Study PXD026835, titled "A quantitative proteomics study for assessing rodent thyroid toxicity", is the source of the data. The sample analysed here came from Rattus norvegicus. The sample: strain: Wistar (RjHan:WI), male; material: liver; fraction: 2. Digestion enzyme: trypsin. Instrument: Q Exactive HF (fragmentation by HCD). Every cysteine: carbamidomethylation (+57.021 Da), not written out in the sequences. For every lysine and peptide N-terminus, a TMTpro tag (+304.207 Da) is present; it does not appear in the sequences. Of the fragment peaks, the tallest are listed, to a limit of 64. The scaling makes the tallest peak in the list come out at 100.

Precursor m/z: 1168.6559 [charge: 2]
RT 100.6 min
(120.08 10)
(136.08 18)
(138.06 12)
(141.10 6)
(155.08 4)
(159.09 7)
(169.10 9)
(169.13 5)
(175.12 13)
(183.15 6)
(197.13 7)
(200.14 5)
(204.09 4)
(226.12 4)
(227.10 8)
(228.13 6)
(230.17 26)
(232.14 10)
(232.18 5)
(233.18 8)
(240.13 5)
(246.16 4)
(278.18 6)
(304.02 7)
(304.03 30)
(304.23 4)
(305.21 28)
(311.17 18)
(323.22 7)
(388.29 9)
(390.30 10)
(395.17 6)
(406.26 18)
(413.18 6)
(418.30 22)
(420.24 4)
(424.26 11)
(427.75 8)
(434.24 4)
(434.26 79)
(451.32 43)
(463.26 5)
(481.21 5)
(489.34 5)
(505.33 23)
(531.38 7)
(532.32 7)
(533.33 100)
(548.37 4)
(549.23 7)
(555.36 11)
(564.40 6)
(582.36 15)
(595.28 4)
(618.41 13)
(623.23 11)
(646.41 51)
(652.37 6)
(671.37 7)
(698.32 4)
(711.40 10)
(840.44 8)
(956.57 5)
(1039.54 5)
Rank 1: EVIPVNILDAQEEMK
Conf.: near certain, 99%
Molecular formula: C91[13C]14H176N20[15N]4O32S
Precursor error: +0.8 ppm
Matched intensity: 55%
Cleavages seen: 9 of 14
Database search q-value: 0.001
Precursor neutral mass: 2335.297 Da
Peak annotations: int(PV-CO) (169.13); int(PV) (197.13); int(NI-CO) (200.14); int(NI) (228.13); whole tag (305.21); int(PVN) (311.17); a1+ (406.26); int(IPVN) (424.26); b1+ (434.26); y1+ (451.32); a2+ (505.33); b2+ (533.33); y2+ (582.36); a3+ (618.41); b3+ (646.41); int(PVNILD) (652.37); y3+ (711.40); y4+ (840.44); b6+ (956.57); y6+ (1039.54)